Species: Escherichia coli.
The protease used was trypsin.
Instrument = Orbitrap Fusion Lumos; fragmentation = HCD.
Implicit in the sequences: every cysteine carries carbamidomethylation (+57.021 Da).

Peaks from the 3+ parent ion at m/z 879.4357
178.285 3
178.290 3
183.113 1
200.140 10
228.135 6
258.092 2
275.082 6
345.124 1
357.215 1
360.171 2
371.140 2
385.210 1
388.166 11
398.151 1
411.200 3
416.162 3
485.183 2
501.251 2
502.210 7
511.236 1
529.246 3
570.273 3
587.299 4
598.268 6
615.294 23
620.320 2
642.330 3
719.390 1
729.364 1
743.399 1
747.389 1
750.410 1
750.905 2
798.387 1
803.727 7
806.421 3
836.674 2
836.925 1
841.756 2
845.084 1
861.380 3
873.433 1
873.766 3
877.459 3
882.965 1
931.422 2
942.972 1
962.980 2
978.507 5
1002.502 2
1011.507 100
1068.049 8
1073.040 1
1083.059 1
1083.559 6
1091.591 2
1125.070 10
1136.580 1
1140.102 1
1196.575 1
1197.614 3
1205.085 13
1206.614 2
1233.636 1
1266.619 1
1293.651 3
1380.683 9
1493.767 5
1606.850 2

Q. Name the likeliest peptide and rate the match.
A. NLCNIPCSALLSSDITASVNCAKK [0.99]

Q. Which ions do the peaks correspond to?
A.
* 200.140 = a2
* 228.135 = b2
* 258.092 = PC internal
* 275.082 = CN internal
* 345.124 = PCS internal
* 360.171 = a3
* 371.140 = b3-NH3
* 388.166 = b3
* 416.162 = PCSA internal
* 485.183 = b4-NH3
* 501.251 = LCNI internal
* 502.210 = b4
* 529.246 = PCSAL internal
* 587.299 = a5
* 598.268 = b5-NH3
* 615.294 = b5
* 620.320 = y5
* 642.330 = PCSALL internal
* 719.390 = y6
* 747.389 = y14^2
* 803.727 = y22^3
* 806.421 = y7
* 873.433 = precursor-H2O^3
* 873.766 = precursor-NH3^3
* 877.459 = y8
* 882.965 = y17^2
* 962.980 = y18^2
* 978.507 = y9
* 1002.502 = y19-H2O^2
* 1011.507 = y19^2
* 1068.049 = y20^2
* 1091.591 = y10
* 1125.070 = y21^2
* 1196.575 = y22-NH3^2
* 1205.085 = y22^2
* 1206.614 = y11
* 1293.651 = y12
* 1380.683 = y13
* 1493.767 = y14
* 1606.850 = y15